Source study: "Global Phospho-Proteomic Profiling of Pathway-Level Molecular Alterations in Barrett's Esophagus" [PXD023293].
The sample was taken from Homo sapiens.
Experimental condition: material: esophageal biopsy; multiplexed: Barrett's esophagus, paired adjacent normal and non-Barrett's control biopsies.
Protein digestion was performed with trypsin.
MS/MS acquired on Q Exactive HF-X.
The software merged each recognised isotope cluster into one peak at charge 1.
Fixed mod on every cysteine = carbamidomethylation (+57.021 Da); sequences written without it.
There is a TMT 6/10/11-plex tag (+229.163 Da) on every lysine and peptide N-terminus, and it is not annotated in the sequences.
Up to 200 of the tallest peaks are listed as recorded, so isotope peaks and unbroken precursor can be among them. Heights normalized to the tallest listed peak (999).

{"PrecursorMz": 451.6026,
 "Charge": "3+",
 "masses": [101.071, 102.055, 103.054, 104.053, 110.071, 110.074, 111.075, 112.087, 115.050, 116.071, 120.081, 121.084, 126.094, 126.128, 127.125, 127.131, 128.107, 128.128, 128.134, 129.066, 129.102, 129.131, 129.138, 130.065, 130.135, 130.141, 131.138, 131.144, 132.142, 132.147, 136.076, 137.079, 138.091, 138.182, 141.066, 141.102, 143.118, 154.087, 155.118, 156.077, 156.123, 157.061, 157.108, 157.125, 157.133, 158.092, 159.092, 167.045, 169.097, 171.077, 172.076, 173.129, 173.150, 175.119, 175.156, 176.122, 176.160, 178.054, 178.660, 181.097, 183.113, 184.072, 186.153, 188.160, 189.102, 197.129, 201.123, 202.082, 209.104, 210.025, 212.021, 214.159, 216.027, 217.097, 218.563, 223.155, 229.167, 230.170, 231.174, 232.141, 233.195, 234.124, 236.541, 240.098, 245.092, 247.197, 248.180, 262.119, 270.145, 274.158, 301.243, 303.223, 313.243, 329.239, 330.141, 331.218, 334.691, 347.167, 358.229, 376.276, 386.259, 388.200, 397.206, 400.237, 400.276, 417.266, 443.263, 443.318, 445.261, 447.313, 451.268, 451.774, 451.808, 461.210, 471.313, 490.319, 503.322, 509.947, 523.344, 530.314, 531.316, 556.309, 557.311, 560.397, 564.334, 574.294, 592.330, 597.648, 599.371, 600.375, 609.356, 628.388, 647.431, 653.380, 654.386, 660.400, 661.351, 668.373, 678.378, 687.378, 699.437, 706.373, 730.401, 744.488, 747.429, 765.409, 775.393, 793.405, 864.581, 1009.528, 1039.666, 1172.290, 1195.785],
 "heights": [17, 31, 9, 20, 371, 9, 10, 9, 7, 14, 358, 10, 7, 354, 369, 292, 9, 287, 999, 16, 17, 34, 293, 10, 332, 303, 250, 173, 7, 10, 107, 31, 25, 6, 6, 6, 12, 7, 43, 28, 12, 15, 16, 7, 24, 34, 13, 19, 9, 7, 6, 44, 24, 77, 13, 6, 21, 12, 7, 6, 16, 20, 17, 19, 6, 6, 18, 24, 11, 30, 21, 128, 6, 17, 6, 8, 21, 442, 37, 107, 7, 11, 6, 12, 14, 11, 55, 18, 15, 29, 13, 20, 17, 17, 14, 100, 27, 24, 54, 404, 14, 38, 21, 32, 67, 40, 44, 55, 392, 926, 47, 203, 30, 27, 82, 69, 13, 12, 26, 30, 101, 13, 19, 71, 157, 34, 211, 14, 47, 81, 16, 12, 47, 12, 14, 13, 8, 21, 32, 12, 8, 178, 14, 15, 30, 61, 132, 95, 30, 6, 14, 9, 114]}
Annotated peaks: 120.081 is F immonium; 121.084 is F immonium M+1; 126.128 is reporter; 127.125 is reporter; 127.131 is reporter; 128.128 is reporter; 128.134 is reporter; 129.131 is reporter; 129.138 is reporter; 130.135 is reporter; 130.141 is reporter; 131.138 is reporter; 131.144 is reporter; 132.142 is reporter M+1; 132.147 is reporter M+1; 173.129 is internal SI-CO; 183.113 is internal SI-H2O; 184.072 is internal NS-H2O; 201.123 is internal SI; 202.082 is internal NS; 230.170 is tag ion; 231.174 is tag ion M+1; 234.124 is internal NF-CO; 262.119 is internal NF; 303.223 is a1; 331.218 is b1; 376.276 is y1; 417.266 is a2; 445.261 is b2; 447.313 is y2; 560.397 is y3; 564.334 is a3; 592.330 is b3; 647.431 is y4; 678.378 is a4; 706.373 is b4; 765.409 is a5; 775.393 is b5-H2O; 793.405 is b5
Possible identities:
#1 TNFNSIAK (firm)
Mods: only the fixed ones | Chemical formula: C55[13C]8H103N13[15N]2O17 | Error: -0.4 ppm | Backbone bonds with an ion: 7 of 7 | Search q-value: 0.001 | Protein: sn-1-specific diacylglycerol lipase ABHD11 (ABHD11, Q8NFV4) | Residues: 71-78 | Organism: Homo sapiens | Measured neutral mass: 1351.786 Da